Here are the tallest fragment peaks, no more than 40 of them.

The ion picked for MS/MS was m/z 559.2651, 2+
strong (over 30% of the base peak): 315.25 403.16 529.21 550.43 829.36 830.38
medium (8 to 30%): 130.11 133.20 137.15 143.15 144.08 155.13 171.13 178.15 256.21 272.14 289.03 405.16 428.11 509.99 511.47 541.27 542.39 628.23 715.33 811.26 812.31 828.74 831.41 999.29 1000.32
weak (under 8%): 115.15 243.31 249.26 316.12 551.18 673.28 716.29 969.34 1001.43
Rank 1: C[Carbamidomethyl]QNSVTIC[Carbamidomethyl]K[Label:13C(6)15N(2)]
Posterior probability: 0.99
Alternative assignments: -
PTMs: carbamidomethylation on C1, carbamidomethylation on C8 and a heavy SILAC label on K9
Formula: C37[13C]6H76N12[15N]2O16S2
Precursor neutral mass: 1116.516 Da
Order taken from the database: C1-Q2
Fragment ions:
| m/z | ion |
|---|---|
| 829.36 | y7 |
| 830.38 | y7 isotope |
| 550.43 | p-H2O++ |
| 403.16 | b3 |
| 529.21 | y4 |
| 315.25 | y2 |
| 256.21 | y4-H2O++ |
| 715.33 | y6 |
| 289.03 | b2 |
| 155.13 | y1 |
| 137.15 | y1-H2O |
| 428.11 | y3 |
| 812.31 | y7-NH3 |
| 628.23 | y5 |
| 272.14 | b2-NH3 |
| 716.29 | y6 isotope |
| 673.28 | b6-NH3 |

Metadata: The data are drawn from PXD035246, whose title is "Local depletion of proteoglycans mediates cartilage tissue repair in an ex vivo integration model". The sample derives from Sus scrofa domesticus. Porcine articular cartilage explants were injured (cut) or left uninjured and cultured to study how damaged cartilage surfaces integrate. Newly synthesized proteins were labelled by pulsed SILAC (heavy arginine and lysine for 7 days after a light pre-culture) and the integration tissue was analysed by proteomics. Conditions of this sample: material: articular cartilage explant; medium: SILAC DMEM with 10% dialyzed FBS, heavy arginine and lysine. Proteolysis: trypsin. Instrument = Orbitrap Fusion Lumos; fragmentation = HCD. Fragments were measured at unit resolution, so match them within 0.5 m/z.